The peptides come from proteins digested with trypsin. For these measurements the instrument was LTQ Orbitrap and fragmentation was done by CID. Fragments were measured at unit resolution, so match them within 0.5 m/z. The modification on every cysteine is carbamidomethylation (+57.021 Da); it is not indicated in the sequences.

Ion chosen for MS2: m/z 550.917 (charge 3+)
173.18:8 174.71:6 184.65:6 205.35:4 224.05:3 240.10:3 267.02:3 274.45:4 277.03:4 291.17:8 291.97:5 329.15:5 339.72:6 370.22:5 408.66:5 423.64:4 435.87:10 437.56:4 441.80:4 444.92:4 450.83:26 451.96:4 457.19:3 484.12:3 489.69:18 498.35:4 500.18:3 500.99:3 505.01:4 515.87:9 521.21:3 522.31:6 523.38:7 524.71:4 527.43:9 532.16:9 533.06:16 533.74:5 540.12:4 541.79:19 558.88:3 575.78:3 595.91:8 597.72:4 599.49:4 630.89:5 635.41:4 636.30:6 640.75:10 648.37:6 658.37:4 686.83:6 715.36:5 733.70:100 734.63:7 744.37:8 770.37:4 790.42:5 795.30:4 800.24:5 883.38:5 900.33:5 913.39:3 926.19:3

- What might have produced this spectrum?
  {"AIWSNNYHGSMNEK": "very high"}

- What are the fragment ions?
  521.21 y4, 640.75 y11^2, 733.70 y12^2, 489.69 y12^3, 790.42 y13^2, 527.43 y13^3

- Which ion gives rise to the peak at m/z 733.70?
  m/z 733.70 is y12^2: the last 12 residues (WSNNYHGSMNEK), charge 2+.

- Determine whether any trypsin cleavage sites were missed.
  Zero.

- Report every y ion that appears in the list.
  y4, y11, y12 and y13.